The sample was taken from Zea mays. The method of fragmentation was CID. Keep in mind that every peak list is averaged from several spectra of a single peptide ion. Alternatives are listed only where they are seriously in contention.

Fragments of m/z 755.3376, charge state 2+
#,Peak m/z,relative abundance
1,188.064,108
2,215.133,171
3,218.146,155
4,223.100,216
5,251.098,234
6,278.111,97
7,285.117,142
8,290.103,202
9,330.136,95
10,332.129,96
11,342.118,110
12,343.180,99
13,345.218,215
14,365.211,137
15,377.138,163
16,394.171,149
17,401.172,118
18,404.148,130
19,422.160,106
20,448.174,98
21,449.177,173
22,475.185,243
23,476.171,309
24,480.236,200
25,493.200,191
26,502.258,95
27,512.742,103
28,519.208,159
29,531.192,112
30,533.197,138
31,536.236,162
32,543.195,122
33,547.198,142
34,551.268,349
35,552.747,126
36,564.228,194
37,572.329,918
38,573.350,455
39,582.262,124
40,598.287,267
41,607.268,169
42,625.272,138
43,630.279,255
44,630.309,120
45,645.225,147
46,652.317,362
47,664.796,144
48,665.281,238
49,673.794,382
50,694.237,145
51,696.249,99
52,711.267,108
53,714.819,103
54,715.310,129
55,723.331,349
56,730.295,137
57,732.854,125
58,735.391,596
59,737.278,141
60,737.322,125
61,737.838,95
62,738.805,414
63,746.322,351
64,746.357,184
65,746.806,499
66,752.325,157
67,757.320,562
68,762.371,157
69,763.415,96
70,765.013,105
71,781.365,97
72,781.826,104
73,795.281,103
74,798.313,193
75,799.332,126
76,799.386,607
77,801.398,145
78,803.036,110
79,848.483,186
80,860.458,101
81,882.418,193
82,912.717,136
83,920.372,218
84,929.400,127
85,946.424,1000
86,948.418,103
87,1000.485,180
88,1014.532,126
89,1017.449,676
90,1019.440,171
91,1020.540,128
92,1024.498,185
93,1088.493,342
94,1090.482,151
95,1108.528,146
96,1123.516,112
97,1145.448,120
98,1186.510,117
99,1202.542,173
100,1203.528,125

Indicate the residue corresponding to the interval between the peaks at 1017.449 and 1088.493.
For a gap of 71.044, the match is alanine (A), with residue mass 71.037.

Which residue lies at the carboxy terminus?
Lysine, written K.

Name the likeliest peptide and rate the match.
* YSGNAAM[Oxidation]FTADFAK [0.99]

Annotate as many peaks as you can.
| m/z | ion |
|---|---|
| 218.146 | y2 |
| 223.100 | a2 |
| 251.098 | b2 |
| 290.103 | b3-H2O |
| 330.136 | internal SGNA |
| 365.211 | y3 |
| 394.171 | a4 |
| 404.148 | b4-H2O |
| 422.160 | b4 |
| 475.185 | b5-H2O |
| 476.171 | b5-NH3 |
| 480.236 | y4 |
| 493.200 | b5 |
| 536.236 | y10-NH3^2 |
| 547.198 | b6-NH3 |
| 551.268 | y5 |
| 564.228 | b6 |
| 598.287 | y12-CH4SO^2 |
| 630.279 | y12^2 |
| 652.317 | y6 |
| 664.796 | y13-H2O^2 |
| 665.281 | y13-NH3^2 |
| 673.794 | y13^2 |
| 694.237 | b7-NH3 |
| 711.267 | b7 |
| 723.331 | precursor-CH4SO^2 |
| 746.322 | precursor-H2O^2 |
| 746.806 | precursor-NH3^2 |
| 781.365 | y7-H2O |
| 799.386 | y7 |
| 882.418 | y8-CH4SO |
| 929.400 | y8-NH3 |
| 946.424 | y8 |
| 1017.449 | y9 |
| 1024.498 | y10-CH4SO |
| 1088.493 | y10 |
| 1145.448 | b11 |
| 1202.542 | y11 |
| 1203.528 | y11 iso1 |

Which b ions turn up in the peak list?
b2, b4, b5, b6, b7 and b11.

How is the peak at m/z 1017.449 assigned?
That peak, m/z 1017.449, is y9: the last 9 residues (AMFTADFAK), charge 1+.

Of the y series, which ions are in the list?
y2, y3, y4, y5, y6, y7, y8, y9, y10, y11, y12 and y13.